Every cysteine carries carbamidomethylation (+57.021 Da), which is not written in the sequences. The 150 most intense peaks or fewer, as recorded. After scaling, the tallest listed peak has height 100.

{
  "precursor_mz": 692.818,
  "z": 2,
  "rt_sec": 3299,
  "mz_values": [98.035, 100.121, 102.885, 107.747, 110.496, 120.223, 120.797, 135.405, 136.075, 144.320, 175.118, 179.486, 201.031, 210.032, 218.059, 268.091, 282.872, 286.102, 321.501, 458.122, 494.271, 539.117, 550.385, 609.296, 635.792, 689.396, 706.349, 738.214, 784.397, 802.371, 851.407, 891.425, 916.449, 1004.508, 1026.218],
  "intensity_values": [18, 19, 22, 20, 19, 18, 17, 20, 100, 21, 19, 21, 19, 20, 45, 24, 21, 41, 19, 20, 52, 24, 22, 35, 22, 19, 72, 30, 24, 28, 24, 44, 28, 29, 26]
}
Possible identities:
  GCYLANPN[+0.9840]GVYR, probability 99%
Bonds covered: 7 of 11
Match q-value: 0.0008
Protein match: Microfibril-associated glycoprotein 4-like (LOC115578174, A0A671WQ34)
Neutral mass: 1383.621 Da
Stretches of unproven order: G1-C2, A5-N6, G9-Y11
Fragment ions: 136.075 (Y immonium), 175.118 (y1), 218.059 (b2), 494.271 (y4), 609.296 (y5), 706.349 (y6), 891.425 (y8), 1004.508 (y9)

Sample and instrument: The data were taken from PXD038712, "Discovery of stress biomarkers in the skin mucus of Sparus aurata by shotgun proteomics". The sample analysed here came from Sparus aurata. Proteolysis was carried out with trypsin. Recorded on Q Exactive.